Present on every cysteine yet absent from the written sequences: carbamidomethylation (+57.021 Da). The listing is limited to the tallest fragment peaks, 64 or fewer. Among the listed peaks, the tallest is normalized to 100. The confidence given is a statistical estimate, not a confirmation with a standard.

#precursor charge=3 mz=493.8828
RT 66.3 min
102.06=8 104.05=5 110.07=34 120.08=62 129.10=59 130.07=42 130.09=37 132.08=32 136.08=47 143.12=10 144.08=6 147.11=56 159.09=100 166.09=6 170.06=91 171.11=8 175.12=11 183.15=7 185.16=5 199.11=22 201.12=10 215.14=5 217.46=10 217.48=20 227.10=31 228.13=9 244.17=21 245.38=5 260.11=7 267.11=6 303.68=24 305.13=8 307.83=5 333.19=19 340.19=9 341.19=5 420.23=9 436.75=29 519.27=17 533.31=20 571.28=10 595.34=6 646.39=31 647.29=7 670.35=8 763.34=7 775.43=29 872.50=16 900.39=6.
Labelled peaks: immonium W = 159.09, y1-H2O = 129.10, y1 = 147.11, immonium Y = 136.08, y1-NH3 = 130.09, immonium H = 110.07, y2 = 333.19, y3 = 519.27, immonium E = 102.06, y5 = 763.34, y9(2+) = 647.29, y6 = 900.39
Candidates:
1. WYTEHEDWWK (prob. 99%)
Modifications: none; Molecular formula: C72H86N16O19; Calculated monoisotopic mass: 1478.6255 Da; Precursor error: +0.7 ppm; Share of listed intensity explained: 38%; Backbone bonds with an ion: 6 of 9; Organism: Streptococcus mutans; Measured neutral mass: 1478.627 Da; Order not fixed by the main ion series: Y2-E4, E6-D7

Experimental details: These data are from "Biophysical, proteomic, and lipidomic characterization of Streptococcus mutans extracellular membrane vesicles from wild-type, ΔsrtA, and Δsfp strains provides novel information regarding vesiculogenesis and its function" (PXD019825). Organism(s): Streptococcus mutans serotype C. Bligh and Dyer protein extraction, trypsin/Lys-C digestion, nanoLC on C18 with a 260 min gradient, Q Exactive HF Orbitrap, label-free, data-dependent acquisition. Recorded for this sample: material: cytoplasmic membrane; medium: Terleckyj defined medium; genotype: wild type. Proteolytic enzyme: trypsin. MS/MS acquired on Q Exactive HF.